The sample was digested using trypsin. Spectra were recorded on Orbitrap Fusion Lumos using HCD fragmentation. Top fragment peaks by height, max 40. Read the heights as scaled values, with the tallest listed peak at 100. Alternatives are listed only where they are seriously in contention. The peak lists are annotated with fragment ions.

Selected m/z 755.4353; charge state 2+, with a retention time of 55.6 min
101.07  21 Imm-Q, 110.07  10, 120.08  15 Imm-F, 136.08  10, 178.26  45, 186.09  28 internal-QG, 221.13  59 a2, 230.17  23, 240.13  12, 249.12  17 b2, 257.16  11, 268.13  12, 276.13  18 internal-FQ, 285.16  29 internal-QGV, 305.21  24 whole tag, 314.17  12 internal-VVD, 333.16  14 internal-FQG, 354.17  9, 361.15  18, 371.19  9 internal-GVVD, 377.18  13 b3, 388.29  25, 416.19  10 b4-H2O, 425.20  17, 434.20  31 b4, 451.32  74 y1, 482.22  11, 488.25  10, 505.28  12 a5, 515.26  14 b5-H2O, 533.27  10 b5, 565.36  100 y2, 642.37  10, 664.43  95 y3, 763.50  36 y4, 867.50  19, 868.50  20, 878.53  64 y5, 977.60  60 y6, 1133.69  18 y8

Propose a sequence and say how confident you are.
TFQGVVDVVNK[TMTpro]
Certainty: 0.99

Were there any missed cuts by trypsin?
No missed sites.

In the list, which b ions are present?
b2, b3, b4 and b5.

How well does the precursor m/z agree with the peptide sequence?
From the calculated m/z, 755.4334, an error of +2.5 ppm follows.